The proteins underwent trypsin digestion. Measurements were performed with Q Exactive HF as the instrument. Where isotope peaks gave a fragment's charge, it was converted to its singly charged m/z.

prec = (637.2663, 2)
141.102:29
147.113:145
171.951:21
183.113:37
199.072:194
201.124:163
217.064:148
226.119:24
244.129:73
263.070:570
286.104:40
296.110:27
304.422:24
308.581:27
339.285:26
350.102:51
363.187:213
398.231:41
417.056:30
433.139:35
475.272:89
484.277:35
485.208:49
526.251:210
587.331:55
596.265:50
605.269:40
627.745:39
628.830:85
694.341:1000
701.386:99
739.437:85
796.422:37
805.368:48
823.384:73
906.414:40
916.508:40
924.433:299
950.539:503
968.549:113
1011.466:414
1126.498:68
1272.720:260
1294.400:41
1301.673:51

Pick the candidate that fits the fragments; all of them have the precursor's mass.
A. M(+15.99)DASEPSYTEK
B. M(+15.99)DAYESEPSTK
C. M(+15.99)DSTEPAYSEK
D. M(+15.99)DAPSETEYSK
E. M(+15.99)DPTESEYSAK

Option C.

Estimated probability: 0.99
Annotation: {"147.113": "y1", "363.187": "y3", "526.251": "y4", "694.341": "y6", "823.384": "y7", "924.433": "y8", "1011.466": "y9", "1126.498": "y10", "263.070": "b2", "350.102": "b3", "805.368": "y7-H2O", "906.414": "y8-H2O", "199.072": "b2-CH4SO", "286.104": "b3-CH4SO", "433.139": "b4-H2O", "605.269": "parent-CH4SO^2"}